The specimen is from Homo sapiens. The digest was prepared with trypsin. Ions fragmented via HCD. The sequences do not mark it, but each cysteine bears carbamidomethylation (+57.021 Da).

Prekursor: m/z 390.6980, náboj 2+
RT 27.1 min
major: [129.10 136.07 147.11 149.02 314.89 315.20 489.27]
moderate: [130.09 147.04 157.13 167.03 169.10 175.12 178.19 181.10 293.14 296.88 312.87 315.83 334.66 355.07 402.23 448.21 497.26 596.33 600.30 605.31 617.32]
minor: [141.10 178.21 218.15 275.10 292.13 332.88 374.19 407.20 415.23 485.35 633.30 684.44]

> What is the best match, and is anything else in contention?
YQSSPAK
P(correct): 99%

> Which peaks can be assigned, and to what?
129.10: y1-H2O
130.09: y1-NH3
136.07: immonium Y
147.11: y1
218.15: y2
275.10: b2-NH3
292.13: b2
315.20: y3
402.23: y4
489.27: y5
600.30: y6-NH3
617.32: y6

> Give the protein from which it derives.
Band 3 anion transport protein (SLC4A1, P02730), residues 347 to 353.

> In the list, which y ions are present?
y1, y2, y3, y4, y5 and y6.

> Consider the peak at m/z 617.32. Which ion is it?
m/z 617.32 represents y6, namely the last 6 residues (QSSPAK), charge 1+.

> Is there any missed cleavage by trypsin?
Zero missed sites.